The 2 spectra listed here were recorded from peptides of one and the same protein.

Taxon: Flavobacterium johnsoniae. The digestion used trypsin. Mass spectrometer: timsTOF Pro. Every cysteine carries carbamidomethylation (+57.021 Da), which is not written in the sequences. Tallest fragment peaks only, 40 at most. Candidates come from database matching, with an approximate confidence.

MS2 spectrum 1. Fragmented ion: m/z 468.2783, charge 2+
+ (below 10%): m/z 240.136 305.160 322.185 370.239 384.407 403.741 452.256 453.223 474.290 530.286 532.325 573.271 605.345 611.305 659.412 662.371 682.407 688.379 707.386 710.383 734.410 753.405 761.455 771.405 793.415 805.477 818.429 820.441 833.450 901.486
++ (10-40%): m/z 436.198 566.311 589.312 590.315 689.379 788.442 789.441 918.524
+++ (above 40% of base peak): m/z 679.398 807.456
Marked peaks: 240.136 [b2-NH3], 305.160 [y2-NH3], 322.185 [y2], 370.239 [b3], 436.198 [y3-NH3], 453.223 [y3], 566.311 [y4], 662.371 [y5-NH3], 679.398 [y5], 807.456 [y6]
Proposed sequence: KQLIMFR - almost certain, 99%

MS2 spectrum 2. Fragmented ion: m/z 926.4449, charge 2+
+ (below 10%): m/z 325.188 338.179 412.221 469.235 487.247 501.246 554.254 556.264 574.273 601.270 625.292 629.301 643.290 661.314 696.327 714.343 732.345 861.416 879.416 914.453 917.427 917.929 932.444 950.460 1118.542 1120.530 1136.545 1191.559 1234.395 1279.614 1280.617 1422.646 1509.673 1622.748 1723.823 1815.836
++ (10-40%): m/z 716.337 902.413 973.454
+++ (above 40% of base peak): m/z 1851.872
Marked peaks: 325.188 [b4-H2O], 338.179 [y2], 412.221 [b5-H2O], 469.235 [b6-H2O], 487.247 [b6], 501.246 [y3], 556.264 [b7-H2O], 574.273 [b7], 629.301 [y4], 661.314 [b8], 714.343 [b9-H2O], 716.337 [y5], 732.345 [b9], 861.416 [b10-H2O], 879.416 [b10], 902.413 [y6], 917.427 [p-H2O++], 917.929 [p-NH3++], 932.444 [b11-H2O], 950.460 [b11], 973.454 [y7], 1118.542 [b12-H2O], 1120.530 [y8], 1136.545 [b12], 1191.559 [y9], 1422.646 [y12], 1509.673 [y13], 1622.748 [y14], 1723.823 [y15], 1851.872 [p]
Proposed sequence: AGTLSGSSAFAWSQYYR - almost certain, 99%

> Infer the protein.
Aminopeptidase (SAMN05444388_11423, A0A1M5UJM0).

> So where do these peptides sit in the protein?
AGTLSGSSAFAWSQYYR (634-650), KQLIMFR (695-701).

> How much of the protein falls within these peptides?
Sequence coverage: 24/928 residues, 3%.